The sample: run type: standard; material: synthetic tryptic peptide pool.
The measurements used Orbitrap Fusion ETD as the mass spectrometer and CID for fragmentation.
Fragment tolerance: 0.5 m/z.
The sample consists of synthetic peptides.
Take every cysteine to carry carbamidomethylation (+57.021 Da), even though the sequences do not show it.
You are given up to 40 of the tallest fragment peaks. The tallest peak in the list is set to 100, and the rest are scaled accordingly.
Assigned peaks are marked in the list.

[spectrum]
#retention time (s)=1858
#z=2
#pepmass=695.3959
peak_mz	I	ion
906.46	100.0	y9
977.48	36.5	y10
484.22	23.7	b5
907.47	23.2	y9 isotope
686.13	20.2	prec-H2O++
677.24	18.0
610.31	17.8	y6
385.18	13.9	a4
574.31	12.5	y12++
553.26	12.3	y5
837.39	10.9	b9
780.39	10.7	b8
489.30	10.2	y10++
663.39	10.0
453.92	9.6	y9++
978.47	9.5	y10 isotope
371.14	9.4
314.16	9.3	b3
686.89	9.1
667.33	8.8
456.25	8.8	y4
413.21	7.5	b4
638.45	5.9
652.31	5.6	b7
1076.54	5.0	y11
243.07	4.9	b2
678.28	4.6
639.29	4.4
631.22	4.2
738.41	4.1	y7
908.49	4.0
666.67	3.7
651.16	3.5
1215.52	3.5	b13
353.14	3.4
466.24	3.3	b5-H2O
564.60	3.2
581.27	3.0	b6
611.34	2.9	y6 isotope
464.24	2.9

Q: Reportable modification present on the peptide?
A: No modifications to list.

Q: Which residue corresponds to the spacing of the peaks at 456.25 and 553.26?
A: Gap 97.01: proline (P), residue mass 97.05.

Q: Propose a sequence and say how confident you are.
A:
1. IEAVAPAQGPPALR 99%

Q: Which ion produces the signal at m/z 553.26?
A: mz=553.26; ion=y5; description=the last 5 residues (PPALR), charge 1+